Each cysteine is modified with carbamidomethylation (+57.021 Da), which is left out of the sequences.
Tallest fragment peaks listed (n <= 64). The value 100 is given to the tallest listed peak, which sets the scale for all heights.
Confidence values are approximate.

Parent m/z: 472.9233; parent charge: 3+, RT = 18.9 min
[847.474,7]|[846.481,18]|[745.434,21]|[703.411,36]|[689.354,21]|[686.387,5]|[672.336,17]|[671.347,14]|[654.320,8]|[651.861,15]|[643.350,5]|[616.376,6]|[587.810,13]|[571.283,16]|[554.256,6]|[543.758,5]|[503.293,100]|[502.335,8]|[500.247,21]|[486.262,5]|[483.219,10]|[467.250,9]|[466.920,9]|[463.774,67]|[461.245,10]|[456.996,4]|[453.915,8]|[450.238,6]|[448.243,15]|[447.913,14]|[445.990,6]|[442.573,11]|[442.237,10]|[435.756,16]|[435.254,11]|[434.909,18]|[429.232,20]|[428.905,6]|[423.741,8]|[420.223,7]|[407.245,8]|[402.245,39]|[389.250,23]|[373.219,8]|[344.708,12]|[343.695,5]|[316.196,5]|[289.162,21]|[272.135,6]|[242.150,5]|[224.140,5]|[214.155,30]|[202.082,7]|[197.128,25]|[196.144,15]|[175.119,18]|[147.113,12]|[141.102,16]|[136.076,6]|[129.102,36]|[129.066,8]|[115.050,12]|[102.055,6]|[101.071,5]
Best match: KGANEATK[GG]TLNR - 99%
Mods: a diglycine remnant of ubiquitin on K8
Backbone bonds with an ion: 7 of 11
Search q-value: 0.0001
From protein: NHP2-like protein 1 (Snu13, Q9D0T1)
Position in protein: 37-48
Order not fixed by the main ion series: K1-E5
Peaks accounted for:
[847.474,7] "n/a"|[846.481,18] "y6"|[745.434,21] "y5"|[703.411,36] "n/a"|[689.354,21] "n/a"|[686.387,5] "n/a"|[672.336,17] "b7"|[671.347,14] "n/a"|[654.320,8] "b7-H2O"|[651.861,15] "n/a"|[643.350,5] "n/a"|[616.376,6] "n/a"|[587.810,13] "n/a"|[571.283,16] "b6"|[554.256,6] "b6-NH3"|[543.758,5] "n/a"|[503.293,100] "y4"|[502.335,8] "n/a"|[500.247,21] "b5"|[486.262,5] "y4-NH3"|[483.219,10] "b5-NH3"|[467.250,9] "parent-NH3+++"|[466.920,9] "parent-H2O+++"|[463.774,67] "n/a"|[461.245,10] "n/a"|[456.996,4] "n/a"|[453.915,8] "n/a"|[450.238,6] "n/a"|[448.243,15] "n/a"|[447.913,14] "n/a"|[445.990,6] "n/a"|[442.573,11] "n/a"|[442.237,10] "n/a"|[435.756,16] "n/a"|[435.254,11] "n/a"|[434.909,18] "n/a"|[429.232,20] "n/a"|[428.905,6] "n/a"|[423.741,8] "y6++"|[420.223,7] "n/a"|[407.245,8] "n/a"|[402.245,39] "y3"|[389.250,23] "n/a"|[373.219,8] "y5++"|[344.708,12] "n/a"|[343.695,5] "n/a"|[316.196,5] "n/a"|[289.162,21] "y2"|[272.135,6] "y2-NH3"|[242.150,5] "n/a"|[224.140,5] "n/a"|[214.155,30] "n/a"|[202.082,7] "n/a"|[197.128,25] "n/a"|[196.144,15] "n/a"|[175.119,18] "y1"|[147.113,12] "n/a"|[141.102,16] "n/a"|[136.076,6] "n/a"|[129.102,36] "n/a"|[129.066,8] "n/a"|[115.050,12] "n/a"|[102.055,6] "immonium E"|[101.071,5] "n/a"

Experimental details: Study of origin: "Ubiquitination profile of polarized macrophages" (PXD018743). Organism: Mus musculus. Recorded for this sample: material: macrophages; treatment: vehicle (PBS); extract: K-ε-GG ubiquitin remnant peptide enrichment. Proteolytic enzyme: trypsin. Instrument: Q Exactive, HCD.